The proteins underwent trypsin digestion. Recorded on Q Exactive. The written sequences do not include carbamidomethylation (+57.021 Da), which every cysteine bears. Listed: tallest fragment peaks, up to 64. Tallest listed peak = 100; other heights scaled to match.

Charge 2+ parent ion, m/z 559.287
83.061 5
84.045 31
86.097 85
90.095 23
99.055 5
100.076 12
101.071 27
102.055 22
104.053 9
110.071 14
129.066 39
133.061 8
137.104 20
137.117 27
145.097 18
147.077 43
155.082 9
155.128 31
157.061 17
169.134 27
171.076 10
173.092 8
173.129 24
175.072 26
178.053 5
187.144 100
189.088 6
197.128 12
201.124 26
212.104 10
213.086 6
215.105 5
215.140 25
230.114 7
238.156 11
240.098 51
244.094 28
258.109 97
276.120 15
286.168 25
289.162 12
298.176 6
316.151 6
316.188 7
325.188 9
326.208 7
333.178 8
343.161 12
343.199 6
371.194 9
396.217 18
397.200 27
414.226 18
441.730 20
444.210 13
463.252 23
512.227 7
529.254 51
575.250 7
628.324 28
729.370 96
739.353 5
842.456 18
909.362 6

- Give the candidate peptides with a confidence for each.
  #1 SSTITVDQMK(+8)	near certain

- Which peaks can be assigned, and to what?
  187.144 [internal TI-CO]; 258.109 [b3-H2O]; 729.370 [y6]; 86.097 [imm L/I]; 529.254 [y4]; 147.077 [a2]; 155.128 [y1]; 84.045 [imm Q-NH3]; 628.324 [y5]; 244.094 [internal DQ]; 101.071 [imm Q]; 137.117 [y1-H2O]; 397.200 [y3-NH3]; 201.124 [internal TV]; 175.072 [b2]; 215.140 [internal TI]; 286.168 [y2]; 173.129 [internal TV-CO]; 463.252 [y8-H2O++]; 396.217 [y3-H2O]; 414.226 [y3]; 842.456 [y7]; 157.061 [b2-H2O]; 276.120 [b3]; 444.210 [internal TVDQ]; 197.128 [internal TI-H2O]; 343.161 [internal VDQ]; 171.076 [internal ST-H2O]; 104.053 [imm M]; 371.194 [b4-H2O]; 512.227 [y4-NH3]; 316.188 [internal TIT]; 298.176 [internal TIT-H2O]; 316.151 [internal TVD]; 189.088 [internal ST]; 215.105 [internal VD]